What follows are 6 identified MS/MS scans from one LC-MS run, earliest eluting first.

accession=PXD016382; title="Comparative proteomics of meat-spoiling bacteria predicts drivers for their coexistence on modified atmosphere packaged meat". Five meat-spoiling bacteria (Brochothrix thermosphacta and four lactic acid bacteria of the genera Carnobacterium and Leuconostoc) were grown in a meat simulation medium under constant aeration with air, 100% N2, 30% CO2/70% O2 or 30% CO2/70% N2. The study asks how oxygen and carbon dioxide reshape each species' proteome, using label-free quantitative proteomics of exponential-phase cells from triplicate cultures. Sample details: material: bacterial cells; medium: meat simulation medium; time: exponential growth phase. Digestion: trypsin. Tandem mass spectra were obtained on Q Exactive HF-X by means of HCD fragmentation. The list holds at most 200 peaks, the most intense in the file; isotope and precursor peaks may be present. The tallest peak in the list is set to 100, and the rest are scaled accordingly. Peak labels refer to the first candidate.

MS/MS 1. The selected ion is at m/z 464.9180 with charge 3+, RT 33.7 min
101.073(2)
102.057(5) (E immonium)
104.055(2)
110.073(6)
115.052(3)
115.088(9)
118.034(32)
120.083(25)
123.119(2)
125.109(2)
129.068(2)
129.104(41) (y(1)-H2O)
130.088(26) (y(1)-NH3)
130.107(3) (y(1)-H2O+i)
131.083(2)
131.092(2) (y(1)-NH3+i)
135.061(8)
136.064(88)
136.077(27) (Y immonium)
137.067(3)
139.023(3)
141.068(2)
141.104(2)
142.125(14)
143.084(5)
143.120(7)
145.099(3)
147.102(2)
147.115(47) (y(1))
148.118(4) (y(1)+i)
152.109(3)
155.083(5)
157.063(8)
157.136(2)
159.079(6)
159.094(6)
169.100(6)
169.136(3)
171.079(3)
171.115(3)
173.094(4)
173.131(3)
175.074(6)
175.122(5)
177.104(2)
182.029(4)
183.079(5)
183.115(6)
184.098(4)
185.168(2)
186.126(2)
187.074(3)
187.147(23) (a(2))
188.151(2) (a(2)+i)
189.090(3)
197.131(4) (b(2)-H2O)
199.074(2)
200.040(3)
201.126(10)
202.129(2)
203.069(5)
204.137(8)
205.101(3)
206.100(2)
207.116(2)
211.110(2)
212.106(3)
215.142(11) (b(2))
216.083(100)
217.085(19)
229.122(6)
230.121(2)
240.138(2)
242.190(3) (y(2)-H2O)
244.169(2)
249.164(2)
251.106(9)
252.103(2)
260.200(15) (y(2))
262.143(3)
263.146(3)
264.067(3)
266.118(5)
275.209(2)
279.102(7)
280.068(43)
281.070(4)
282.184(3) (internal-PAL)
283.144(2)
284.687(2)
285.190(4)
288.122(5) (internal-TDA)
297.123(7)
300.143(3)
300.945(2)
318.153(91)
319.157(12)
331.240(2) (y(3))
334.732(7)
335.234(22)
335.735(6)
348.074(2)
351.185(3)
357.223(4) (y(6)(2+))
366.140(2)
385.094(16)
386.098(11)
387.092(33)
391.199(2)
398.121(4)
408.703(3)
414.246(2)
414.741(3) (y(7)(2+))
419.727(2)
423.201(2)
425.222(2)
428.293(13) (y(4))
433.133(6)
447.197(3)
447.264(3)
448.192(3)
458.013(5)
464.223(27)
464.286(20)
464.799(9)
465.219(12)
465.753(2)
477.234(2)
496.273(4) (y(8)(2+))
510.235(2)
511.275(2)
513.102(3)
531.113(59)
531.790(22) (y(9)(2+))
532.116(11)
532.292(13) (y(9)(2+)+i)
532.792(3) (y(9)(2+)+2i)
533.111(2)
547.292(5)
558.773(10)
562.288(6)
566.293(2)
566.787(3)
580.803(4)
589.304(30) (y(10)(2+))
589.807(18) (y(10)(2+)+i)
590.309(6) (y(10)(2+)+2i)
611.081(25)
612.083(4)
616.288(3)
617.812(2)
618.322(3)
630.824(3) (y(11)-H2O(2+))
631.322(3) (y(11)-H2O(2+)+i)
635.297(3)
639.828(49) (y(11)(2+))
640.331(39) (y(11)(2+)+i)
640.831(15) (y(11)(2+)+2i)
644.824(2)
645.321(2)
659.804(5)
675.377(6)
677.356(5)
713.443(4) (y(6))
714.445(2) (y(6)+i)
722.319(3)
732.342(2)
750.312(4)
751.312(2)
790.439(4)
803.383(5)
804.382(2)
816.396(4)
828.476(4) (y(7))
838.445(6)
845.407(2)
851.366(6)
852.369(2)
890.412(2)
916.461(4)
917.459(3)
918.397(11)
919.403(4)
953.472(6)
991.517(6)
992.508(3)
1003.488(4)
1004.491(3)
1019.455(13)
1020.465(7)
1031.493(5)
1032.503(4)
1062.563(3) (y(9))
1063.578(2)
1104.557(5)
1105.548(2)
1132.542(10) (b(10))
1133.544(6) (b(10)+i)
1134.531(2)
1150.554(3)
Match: ITDAYDREPALK with an M+1 precursor (prob. 0.99)
Share of listed intensity explained: 28%
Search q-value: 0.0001

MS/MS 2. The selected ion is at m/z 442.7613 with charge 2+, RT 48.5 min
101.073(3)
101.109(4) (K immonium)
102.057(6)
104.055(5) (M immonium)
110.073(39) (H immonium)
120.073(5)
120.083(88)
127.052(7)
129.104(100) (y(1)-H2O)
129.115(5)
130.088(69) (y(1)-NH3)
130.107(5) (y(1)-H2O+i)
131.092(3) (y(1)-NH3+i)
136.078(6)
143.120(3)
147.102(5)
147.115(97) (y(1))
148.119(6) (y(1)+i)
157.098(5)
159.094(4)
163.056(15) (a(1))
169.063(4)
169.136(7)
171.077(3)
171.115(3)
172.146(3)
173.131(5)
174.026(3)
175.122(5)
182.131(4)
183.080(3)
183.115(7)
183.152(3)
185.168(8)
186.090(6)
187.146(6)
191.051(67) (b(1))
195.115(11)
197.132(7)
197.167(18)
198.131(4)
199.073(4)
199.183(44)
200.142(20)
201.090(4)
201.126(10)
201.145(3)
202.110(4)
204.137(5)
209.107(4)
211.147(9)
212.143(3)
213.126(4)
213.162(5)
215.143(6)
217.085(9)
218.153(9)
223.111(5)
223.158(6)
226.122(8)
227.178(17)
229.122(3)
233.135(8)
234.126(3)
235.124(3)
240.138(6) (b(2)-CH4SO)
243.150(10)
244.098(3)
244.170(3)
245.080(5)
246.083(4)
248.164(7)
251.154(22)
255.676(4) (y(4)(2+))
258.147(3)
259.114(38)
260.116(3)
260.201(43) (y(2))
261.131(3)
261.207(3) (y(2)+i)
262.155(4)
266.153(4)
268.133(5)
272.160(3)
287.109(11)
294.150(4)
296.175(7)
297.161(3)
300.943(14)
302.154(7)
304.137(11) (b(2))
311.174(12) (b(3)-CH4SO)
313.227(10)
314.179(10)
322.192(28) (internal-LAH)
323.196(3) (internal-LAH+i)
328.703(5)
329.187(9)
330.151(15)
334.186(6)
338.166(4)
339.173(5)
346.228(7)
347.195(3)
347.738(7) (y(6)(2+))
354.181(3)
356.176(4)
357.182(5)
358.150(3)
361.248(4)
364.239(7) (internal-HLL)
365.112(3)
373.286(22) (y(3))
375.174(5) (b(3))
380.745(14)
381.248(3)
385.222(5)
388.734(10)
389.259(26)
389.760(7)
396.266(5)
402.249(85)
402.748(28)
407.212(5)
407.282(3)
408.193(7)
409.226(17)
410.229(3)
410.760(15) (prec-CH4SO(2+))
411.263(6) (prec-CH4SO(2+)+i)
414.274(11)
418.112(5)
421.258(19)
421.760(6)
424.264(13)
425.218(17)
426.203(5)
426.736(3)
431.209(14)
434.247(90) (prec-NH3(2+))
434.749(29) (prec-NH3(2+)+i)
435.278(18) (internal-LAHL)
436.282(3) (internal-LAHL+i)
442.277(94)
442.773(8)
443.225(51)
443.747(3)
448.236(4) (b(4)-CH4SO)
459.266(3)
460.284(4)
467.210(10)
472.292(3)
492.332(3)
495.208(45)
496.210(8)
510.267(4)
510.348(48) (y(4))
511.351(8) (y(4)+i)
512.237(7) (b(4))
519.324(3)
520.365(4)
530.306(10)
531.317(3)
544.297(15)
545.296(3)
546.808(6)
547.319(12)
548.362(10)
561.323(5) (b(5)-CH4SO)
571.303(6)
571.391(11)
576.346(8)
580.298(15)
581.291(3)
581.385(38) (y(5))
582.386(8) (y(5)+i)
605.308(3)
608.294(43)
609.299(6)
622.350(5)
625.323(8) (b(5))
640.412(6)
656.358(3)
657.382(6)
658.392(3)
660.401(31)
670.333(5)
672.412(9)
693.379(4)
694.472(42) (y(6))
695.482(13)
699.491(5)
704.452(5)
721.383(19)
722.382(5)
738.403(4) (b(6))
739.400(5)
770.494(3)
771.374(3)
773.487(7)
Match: [+43.0058]-M[+15.9949]LAHLLK (prob. 0.90)
Share of listed intensity explained: 37%
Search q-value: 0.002

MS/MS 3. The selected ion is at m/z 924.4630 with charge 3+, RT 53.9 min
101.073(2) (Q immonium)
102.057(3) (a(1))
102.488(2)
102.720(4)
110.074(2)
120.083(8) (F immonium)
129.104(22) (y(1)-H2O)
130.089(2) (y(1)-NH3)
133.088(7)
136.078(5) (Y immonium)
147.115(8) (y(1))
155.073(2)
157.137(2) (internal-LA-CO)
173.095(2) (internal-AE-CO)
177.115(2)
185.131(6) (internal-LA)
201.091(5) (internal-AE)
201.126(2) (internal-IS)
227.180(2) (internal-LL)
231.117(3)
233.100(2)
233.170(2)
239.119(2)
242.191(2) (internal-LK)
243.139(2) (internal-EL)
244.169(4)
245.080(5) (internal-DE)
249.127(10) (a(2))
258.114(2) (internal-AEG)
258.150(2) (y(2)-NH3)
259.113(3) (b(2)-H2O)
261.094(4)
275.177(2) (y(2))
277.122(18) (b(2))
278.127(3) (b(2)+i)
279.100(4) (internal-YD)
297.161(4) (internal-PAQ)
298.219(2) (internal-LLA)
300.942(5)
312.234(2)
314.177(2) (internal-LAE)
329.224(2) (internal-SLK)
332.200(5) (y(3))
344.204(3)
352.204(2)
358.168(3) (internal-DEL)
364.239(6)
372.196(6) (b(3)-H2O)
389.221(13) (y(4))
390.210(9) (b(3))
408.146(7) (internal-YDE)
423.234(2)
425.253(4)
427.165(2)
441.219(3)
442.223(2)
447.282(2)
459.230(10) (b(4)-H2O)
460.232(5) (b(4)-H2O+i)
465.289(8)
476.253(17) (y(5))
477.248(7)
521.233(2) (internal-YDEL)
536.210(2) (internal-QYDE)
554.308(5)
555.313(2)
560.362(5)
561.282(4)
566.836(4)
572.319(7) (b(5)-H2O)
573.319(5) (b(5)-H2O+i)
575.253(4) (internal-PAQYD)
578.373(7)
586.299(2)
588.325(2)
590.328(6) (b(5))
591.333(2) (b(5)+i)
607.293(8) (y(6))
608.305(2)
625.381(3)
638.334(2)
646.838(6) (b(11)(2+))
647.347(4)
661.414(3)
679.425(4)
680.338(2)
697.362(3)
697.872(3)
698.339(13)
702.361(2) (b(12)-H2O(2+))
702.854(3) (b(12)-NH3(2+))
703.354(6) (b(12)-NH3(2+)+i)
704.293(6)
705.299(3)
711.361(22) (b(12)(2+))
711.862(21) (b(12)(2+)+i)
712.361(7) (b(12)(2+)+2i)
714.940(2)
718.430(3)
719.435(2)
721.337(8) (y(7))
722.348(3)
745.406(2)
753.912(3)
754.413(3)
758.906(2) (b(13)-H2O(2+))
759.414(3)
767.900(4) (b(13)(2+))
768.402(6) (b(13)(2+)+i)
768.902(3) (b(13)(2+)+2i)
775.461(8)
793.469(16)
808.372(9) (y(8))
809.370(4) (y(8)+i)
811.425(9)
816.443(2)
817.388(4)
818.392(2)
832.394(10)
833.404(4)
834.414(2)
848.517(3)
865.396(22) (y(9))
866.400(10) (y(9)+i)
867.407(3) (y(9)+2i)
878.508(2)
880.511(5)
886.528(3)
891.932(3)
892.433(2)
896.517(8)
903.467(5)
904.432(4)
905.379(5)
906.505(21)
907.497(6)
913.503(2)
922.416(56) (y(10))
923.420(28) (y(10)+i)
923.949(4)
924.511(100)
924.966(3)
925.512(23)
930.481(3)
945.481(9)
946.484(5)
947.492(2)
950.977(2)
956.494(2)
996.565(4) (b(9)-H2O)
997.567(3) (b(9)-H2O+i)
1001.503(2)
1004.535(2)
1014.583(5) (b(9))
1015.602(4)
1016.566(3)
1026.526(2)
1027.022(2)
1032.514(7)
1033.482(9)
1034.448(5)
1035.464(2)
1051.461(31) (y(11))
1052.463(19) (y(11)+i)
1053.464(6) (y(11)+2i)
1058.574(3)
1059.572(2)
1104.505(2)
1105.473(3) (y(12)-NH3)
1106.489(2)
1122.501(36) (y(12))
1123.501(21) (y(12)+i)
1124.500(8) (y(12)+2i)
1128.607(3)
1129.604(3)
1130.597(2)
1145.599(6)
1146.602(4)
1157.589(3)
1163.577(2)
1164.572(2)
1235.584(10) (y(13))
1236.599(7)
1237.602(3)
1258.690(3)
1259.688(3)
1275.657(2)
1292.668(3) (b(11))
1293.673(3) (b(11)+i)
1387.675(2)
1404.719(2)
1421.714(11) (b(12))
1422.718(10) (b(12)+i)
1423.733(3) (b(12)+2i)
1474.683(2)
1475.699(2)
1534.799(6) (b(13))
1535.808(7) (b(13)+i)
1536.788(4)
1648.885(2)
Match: EFISLKPAQYDELLAEGGSNMSGGQK with an M+2 precursor (prob. 0.99)
Share of listed intensity explained: 54%
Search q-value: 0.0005

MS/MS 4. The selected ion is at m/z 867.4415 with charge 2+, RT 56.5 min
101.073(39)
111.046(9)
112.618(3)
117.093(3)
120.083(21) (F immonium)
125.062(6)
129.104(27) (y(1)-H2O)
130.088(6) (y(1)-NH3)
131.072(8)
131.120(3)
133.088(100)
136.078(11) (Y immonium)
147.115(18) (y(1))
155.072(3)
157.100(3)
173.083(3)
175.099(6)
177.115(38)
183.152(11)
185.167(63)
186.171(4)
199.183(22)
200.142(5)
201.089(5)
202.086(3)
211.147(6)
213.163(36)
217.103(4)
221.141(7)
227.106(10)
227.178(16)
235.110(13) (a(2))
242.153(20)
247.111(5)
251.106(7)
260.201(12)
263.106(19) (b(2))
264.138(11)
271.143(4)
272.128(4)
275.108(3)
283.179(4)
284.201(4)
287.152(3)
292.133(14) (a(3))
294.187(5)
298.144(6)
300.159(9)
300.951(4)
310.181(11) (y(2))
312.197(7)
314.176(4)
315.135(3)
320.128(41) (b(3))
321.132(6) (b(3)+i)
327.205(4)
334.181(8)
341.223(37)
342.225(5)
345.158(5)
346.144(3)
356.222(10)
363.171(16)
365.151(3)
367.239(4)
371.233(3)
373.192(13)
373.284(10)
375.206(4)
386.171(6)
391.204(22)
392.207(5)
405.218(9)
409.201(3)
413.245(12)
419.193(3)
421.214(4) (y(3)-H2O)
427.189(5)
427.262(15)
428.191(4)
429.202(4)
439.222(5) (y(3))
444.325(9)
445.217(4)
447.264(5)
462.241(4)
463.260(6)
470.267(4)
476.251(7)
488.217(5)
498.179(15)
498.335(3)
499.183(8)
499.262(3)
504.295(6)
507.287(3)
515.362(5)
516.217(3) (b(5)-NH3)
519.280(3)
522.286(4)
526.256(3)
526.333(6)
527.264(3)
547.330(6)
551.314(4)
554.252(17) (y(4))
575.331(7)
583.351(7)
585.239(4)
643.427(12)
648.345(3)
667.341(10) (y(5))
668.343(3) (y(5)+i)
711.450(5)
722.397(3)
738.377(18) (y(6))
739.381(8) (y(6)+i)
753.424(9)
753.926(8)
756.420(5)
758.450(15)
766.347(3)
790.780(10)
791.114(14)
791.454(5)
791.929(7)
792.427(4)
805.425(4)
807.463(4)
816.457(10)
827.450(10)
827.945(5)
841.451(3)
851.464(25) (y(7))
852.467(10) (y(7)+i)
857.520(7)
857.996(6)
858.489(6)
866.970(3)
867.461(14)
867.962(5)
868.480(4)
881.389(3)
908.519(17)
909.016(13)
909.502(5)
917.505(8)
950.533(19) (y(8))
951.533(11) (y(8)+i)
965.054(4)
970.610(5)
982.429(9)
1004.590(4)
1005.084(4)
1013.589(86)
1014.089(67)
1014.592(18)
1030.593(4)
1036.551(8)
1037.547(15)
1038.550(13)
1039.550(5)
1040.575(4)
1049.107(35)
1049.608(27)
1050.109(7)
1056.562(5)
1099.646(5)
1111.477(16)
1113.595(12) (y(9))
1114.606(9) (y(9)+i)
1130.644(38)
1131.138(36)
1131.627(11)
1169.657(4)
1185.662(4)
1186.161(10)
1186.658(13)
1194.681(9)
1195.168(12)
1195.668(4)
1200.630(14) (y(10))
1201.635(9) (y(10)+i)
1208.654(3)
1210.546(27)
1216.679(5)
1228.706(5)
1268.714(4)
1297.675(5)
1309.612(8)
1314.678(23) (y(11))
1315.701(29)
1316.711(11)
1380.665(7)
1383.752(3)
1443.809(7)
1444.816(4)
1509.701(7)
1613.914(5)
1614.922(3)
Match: FDGVNSYVLAIDEYK with an M+1 precursor (prob. 0.99)
Share of listed intensity explained: 18%
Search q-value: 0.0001

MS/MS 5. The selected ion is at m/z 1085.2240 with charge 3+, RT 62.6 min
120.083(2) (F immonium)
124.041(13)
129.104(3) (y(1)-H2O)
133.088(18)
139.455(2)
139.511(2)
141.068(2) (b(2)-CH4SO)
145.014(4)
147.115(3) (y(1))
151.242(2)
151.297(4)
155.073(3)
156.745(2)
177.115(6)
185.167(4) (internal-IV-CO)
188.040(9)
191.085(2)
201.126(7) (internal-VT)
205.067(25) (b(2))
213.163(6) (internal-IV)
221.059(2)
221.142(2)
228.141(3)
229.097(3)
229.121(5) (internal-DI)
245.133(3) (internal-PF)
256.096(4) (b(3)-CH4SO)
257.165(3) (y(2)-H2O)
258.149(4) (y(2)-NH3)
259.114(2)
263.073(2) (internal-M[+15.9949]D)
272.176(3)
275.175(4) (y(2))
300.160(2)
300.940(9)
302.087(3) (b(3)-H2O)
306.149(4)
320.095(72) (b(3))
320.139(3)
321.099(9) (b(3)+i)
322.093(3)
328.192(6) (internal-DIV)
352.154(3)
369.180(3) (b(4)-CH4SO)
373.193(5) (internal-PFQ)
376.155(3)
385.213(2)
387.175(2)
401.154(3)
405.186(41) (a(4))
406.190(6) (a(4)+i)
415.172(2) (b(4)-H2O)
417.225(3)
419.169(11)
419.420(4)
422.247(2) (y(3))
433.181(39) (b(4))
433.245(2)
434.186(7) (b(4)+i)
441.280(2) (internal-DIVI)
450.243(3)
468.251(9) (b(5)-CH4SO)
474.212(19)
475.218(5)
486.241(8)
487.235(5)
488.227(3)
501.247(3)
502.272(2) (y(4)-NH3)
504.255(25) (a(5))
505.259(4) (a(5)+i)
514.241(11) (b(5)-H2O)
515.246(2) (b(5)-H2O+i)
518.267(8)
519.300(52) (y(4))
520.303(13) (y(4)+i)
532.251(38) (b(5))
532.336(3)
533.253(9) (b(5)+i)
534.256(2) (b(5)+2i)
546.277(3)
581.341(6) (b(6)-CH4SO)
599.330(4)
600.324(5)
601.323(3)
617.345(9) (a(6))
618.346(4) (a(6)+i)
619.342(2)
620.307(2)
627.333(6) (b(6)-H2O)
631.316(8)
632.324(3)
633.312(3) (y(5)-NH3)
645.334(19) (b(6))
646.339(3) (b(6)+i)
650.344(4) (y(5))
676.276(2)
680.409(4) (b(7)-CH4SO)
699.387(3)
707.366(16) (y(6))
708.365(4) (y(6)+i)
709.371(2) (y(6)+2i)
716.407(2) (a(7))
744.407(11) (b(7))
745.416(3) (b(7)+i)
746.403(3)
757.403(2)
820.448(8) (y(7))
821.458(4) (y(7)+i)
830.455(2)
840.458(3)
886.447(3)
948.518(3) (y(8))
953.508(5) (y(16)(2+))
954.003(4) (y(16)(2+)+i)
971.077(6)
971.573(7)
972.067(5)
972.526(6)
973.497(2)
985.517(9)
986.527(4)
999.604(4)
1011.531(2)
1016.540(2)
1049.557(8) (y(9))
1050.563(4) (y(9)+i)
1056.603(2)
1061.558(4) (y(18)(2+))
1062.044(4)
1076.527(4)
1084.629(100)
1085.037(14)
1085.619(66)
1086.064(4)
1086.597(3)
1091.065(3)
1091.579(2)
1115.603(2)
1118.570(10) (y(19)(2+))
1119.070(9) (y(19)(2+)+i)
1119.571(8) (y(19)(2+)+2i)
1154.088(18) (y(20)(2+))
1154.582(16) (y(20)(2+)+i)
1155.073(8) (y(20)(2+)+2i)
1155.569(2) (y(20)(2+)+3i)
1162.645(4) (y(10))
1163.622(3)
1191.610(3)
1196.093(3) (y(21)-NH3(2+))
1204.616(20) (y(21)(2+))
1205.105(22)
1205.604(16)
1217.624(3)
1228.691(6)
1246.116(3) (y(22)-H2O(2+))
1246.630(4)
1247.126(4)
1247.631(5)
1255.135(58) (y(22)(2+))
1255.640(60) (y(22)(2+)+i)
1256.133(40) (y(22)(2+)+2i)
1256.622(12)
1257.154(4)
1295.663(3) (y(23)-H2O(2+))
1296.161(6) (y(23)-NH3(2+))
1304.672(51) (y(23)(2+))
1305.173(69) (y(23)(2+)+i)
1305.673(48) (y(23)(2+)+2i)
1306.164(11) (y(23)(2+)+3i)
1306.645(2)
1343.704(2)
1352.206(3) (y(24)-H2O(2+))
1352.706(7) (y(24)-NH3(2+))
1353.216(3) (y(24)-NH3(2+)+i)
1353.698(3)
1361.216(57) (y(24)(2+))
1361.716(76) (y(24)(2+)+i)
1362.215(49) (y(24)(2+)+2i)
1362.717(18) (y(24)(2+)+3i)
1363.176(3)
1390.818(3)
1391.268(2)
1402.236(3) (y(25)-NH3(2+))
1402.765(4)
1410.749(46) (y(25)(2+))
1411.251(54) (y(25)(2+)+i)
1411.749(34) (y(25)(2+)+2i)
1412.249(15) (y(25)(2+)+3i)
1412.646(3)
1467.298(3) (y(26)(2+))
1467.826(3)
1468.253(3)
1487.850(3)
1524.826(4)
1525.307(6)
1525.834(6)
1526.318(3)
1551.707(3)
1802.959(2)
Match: GM[+15.9949]DIVIVTTANTDEESRELLTQLGMPFQK with an M+1 precursor (prob. 0.99)
Share of listed intensity explained: 69%
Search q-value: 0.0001

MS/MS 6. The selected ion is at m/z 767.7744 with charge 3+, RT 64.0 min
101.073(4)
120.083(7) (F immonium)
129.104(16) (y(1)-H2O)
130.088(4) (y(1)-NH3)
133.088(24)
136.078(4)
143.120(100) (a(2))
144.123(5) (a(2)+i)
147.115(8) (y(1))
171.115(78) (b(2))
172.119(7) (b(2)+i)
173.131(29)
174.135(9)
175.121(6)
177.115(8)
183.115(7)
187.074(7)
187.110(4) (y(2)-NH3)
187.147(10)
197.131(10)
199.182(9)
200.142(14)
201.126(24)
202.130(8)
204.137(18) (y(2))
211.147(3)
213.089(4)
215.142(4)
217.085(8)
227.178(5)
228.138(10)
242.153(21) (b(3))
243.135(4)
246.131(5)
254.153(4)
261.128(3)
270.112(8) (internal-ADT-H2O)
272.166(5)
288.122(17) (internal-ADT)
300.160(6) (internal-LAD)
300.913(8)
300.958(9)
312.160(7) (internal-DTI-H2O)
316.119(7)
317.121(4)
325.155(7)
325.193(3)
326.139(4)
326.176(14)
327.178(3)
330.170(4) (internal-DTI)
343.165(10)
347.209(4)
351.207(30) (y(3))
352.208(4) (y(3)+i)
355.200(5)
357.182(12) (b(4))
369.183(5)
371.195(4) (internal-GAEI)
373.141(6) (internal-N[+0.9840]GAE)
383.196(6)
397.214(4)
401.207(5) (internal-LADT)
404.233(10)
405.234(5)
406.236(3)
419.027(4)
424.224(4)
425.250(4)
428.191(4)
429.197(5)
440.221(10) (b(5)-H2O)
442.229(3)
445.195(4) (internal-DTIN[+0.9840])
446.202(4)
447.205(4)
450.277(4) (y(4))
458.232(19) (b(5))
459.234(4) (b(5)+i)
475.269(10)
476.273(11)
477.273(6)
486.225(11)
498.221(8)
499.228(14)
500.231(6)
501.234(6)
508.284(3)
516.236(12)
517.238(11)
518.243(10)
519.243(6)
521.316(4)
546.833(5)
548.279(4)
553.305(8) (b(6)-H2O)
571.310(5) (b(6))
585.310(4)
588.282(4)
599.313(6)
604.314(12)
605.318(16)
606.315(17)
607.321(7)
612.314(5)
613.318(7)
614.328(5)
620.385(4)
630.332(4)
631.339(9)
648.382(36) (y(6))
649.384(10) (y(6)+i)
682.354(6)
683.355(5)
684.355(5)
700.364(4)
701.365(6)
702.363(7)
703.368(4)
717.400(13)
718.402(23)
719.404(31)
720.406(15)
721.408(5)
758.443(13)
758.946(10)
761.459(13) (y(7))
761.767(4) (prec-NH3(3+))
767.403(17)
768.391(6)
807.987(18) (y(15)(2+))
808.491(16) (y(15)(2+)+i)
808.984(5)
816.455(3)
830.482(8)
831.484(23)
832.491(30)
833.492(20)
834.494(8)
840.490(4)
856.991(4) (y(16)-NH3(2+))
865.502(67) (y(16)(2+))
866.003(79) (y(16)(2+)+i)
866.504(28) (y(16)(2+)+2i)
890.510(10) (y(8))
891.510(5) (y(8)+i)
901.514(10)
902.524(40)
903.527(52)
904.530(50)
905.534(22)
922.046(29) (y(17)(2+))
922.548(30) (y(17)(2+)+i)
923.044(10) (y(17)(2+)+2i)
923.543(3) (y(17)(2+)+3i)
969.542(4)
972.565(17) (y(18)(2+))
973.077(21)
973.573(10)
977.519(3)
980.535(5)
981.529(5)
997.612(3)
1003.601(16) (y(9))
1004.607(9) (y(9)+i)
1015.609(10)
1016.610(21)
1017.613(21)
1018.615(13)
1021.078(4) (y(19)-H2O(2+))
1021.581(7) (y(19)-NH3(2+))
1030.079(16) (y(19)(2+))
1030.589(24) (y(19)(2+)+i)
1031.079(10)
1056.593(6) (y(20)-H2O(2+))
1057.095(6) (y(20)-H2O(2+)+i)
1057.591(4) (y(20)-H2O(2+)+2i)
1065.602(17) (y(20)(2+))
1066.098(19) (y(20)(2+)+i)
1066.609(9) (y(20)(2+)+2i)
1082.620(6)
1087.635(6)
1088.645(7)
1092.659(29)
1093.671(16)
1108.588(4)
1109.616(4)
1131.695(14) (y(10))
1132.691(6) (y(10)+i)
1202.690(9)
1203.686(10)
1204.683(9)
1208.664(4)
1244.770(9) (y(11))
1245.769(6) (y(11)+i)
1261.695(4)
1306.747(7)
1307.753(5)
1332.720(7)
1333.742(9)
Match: GLADTIN[+0.9840]GAEIIKLEIPTVFGK with an M+1 precursor (prob. 0.90)
Share of listed intensity explained: 43%